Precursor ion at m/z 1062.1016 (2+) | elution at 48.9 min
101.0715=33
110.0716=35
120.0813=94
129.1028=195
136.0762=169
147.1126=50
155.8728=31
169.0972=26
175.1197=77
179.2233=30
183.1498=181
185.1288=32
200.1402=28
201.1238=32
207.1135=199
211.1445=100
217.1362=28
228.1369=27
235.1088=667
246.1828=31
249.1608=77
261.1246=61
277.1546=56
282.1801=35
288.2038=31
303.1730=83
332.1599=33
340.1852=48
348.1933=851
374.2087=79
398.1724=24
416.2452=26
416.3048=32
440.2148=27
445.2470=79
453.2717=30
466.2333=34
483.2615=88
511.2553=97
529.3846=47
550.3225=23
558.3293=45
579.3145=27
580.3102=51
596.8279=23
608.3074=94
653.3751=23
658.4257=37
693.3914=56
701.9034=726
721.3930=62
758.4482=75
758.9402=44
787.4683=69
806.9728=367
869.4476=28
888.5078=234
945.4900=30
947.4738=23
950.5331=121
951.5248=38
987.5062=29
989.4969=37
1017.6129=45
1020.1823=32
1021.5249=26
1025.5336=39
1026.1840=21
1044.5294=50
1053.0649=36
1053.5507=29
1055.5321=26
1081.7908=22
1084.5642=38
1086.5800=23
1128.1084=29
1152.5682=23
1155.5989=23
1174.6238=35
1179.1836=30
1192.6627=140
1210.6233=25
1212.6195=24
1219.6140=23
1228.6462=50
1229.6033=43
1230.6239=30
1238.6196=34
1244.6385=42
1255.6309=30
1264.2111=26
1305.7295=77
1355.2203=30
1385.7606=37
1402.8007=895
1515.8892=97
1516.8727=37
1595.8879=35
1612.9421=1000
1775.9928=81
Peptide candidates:
1) AYLYPLPIELYEELKIR: 0.99
Mods: none | Mass error: +8.1 ppm | Explained intensity: 76% | Bonds covered: 14 of 16 | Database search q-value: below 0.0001 | Taxon: Nitratidesulfovibrio vulgaris | Order not shown by the fragments: A1-Y2, E9-L10
Fragment annotation:
Y immonium 136.0762
y_1 175.1197
int(PL-CO) 183.1498
a_2 207.1135
int(PL) 211.1445
b_2 235.1088
int(YL-CO) 249.1608
int(YP) 261.1246
int(YL) 277.1546
y_2 288.2038
int(PIE) 340.1852
b_3 348.1933
int(LYP) 374.2087
y_3 416.3048
int(LPIE) 453.2717
a_4 483.2615
b_4 511.2553
y_4 529.3846
int(PLPIE) 550.3225
y_9 2+ 596.8279
b_5 608.3074
y_10 2+ 653.3751
y_5 658.4257
y_11-NH3 2+ 693.3914
y_11 2+ 701.9034
b_6 721.3930
y_12 2+ 758.4482
y_6 787.4683
y_13 2+ 806.9728
y_14 2+ 888.5078
y_7 950.5331
y_9 1192.6627
y_10 1305.7295
y_11-NH3 1385.7606
y_11 1402.8007
y_12 1515.8892
y_13-NH3 1595.8879
y_13 1612.9421
y_14 1775.9928

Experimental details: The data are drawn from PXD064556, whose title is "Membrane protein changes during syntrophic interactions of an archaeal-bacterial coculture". Organisms in this study: Nitratidesulfovibrio vulgaris str. Hildenborough and Methanococcus maripaludis S2. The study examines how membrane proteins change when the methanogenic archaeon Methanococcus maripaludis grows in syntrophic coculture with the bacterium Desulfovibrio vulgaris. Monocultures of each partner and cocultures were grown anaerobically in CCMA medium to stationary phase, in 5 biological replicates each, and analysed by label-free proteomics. The sample: material: whole cells; medium: CCMA medium, anaerobic, 37 °C; time: stationary phase. The digest was prepared with trypsin. These are HCD spectra acquired on Orbitrap Exploris 480.